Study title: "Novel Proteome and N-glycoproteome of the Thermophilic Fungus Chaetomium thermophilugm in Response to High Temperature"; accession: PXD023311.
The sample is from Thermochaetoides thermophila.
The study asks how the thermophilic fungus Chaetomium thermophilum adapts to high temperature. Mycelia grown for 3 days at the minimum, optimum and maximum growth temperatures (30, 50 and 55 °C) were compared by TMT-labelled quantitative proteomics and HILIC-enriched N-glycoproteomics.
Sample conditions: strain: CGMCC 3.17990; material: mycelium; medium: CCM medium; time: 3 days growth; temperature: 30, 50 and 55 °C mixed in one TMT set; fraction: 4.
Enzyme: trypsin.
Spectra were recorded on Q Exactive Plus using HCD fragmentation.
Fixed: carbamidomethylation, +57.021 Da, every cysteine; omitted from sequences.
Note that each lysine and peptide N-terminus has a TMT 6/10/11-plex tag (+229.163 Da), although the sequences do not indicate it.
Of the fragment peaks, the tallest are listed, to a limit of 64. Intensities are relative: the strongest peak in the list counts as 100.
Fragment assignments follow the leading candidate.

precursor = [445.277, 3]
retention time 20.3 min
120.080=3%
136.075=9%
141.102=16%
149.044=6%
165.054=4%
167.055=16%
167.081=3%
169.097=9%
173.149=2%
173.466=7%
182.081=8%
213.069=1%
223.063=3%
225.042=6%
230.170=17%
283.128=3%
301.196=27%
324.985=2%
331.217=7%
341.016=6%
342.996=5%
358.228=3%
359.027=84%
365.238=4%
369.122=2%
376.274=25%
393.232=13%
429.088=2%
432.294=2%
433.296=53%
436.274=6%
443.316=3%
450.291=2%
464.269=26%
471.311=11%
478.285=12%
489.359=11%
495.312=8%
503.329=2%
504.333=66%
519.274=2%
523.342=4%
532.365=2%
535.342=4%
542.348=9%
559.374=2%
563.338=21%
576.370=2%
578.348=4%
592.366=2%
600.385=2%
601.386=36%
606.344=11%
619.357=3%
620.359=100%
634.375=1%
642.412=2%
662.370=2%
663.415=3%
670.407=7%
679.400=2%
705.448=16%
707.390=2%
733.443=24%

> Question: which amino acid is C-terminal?
K = lysine.

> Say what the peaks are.
* 136.075 = imm(Y)
* 141.102 = internal PA-CO
* 169.097 = internal PA
* 230.170 = cleaved tag
* 301.196 = y4++
* 365.238 = a1
* 376.274 = y1
* 393.232 = b1
* 433.296 = y2
* 436.274 = a2
* 464.269 = b2
* 504.333 = y3
* 535.342 = a3
* 563.338 = b3
* 592.366 = a4
* 601.386 = y4
* 620.359 = b4
* 705.448 = a5
* 733.443 = b5

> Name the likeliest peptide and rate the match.
YAVGLPAGK (0.99)

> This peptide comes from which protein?
Homoaconitase, mitochondrial (CTHT_0069590, G0SHD0, Chaetomium thermophilum), residues 91 to 99.

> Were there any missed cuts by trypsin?
Zero.

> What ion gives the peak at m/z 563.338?
m/z 563.338, ion b3, the first 3 residues (YAV), charge 1+.